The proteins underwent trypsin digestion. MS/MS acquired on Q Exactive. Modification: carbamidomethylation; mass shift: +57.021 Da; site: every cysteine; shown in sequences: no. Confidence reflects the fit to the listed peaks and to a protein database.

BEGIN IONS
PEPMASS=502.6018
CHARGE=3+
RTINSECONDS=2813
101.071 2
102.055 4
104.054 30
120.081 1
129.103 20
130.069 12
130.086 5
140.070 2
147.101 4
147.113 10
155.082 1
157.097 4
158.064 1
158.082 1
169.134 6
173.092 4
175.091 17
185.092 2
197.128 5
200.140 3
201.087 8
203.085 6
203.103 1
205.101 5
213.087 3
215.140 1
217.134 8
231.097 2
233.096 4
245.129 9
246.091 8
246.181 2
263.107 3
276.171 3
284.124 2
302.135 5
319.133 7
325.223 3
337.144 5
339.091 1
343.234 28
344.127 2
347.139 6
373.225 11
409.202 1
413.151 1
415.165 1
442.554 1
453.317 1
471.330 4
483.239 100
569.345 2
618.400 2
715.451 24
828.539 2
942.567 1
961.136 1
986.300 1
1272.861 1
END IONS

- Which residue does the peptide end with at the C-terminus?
  Lysine, K.

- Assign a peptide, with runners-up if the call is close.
  MAETMNIPFKPVK
Confidence: confident
Alternatives: none found

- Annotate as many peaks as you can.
  102.055: Imm-E
104.054: Imm-M
120.081: Imm-F
129.103: y1-18
130.086: y1-17
147.113: y1
175.091: a2
203.085: b2
246.181: y2
284.124: internal AET-18
302.135: internal AET
325.223: y3-18
343.234: y3
347.139: internal TMN
373.225: internal PFK
415.165: b4-18
453.317: y4-18
471.330: y4
569.345: internal PFKPV
618.400: y5
715.451: y6
828.539: y7

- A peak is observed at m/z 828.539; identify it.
  You are looking at y7 at m/z 828.539, which corresponds to the last 7 residues (IPFKPVK), charge 1+.

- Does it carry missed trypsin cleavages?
  Zero.

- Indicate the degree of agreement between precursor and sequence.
  With a calculated m/z of 502.6000, the error comes to +3.6 ppm.

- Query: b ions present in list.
  b2.